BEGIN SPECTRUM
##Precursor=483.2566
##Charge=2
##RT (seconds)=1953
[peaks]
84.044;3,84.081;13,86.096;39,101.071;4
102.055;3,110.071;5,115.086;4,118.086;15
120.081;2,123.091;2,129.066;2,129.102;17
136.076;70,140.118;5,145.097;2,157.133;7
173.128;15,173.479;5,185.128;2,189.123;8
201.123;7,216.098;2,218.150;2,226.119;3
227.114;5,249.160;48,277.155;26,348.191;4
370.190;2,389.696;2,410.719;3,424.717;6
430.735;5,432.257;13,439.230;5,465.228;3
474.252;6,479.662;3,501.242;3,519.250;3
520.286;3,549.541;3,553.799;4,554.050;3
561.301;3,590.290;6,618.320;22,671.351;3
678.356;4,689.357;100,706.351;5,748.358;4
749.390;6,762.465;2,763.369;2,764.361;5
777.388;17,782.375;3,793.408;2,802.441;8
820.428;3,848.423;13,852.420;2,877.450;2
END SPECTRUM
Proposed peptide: YLAGESRAV
Confidence in the match: 99%
Other possibilities: none in contention
Modifications: none | Elemental formula: C42H68N12O14 | Calculated monoisotopic mass: 964.4978 Da | Share of listed intensity explained: 72% | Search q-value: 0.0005 | Protein match: Nuclear factor related to kappa-B-binding protein (NFRKB, Q6P4R8) | Protein's organism: Homo sapiens | Observed mass: 964.499 Da
Peak assignments: 84.044 immonium E-H2O | 86.096 immonium L/I | 101.071 int AG-CO | 102.055 immonium E | 118.086 y(1) | 129.066 int AG | 136.076 immonium Y | 157.133 int LA-CO | 185.128 int LA | 189.123 y(2) | 249.160 a(2) | 277.155 b(2) | 348.191 b(3) | 424.717 b(8)²⁺ | 432.257 y(4) | 474.252 p-H2O²⁺ | 561.301 y(5) | 618.320 y(6) | 671.351 y(7)-H2O | 689.357 y(7) | 749.390 a(7) | 777.388 b(7) | 802.441 y(8) | 820.428 a(8) | 848.423 b(8)

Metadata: The sample analysed here came from Homo sapiens. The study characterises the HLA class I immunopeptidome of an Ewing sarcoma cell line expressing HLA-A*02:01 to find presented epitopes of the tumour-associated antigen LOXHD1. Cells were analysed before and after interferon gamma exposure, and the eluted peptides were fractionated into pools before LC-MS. These peptides were analyzed without prior protease digestion. The measurements used Orbitrap Fusion as the mass spectrometer and HCD for fragmentation.